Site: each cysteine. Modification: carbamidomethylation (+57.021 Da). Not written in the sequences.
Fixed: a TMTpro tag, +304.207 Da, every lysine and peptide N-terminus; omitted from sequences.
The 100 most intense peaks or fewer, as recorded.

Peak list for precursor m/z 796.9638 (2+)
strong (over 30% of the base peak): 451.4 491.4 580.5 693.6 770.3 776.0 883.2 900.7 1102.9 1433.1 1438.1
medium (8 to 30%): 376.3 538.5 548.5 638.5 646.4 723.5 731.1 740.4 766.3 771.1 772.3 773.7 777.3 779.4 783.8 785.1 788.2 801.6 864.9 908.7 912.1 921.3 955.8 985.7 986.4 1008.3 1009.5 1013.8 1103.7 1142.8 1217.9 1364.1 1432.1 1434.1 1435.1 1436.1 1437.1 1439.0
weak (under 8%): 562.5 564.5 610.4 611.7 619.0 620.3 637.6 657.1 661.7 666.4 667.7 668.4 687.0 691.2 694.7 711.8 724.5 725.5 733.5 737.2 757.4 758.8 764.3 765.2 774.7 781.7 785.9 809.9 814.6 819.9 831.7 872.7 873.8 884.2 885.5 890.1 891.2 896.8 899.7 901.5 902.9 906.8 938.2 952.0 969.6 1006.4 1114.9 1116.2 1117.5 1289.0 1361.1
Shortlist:
* ADFYVLEK (0.99)
Modifications: only the fixed ones; Calculated monoisotopic mass: 1591.9107 Da; Error: +1.5 ppm; Matched intensity: 34%; Backbone bonds with an ion: 7 of 7; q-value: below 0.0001; Residues whose order the peaks leave open: none
What each peak is: 376.3 [b1] | 451.4 [y1] | 491.4 [b2] | 562.5 [y2-H2O] | 580.5 [y2] | 638.5 [b3] | 693.6 [y3] | 694.7 [y3 M+1] | 788.2 [parent-H2O²⁺] | 801.6 [b4] | 872.7 [a5] | 900.7 [b5] | 955.8 [y5] | 1013.8 [b6] | 1102.9 [y6] | 1103.7 [y6 M+1] | 1142.8 [b7] | 1217.9 [y7]

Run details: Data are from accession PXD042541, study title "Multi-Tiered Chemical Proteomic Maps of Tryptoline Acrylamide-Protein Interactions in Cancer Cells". The sample was taken from Homo sapiens. Experimental condition: strain: Ramos; material: cells. The protease here was trypsin. These are CID spectra. Fragment tolerance: 0.5 m/z.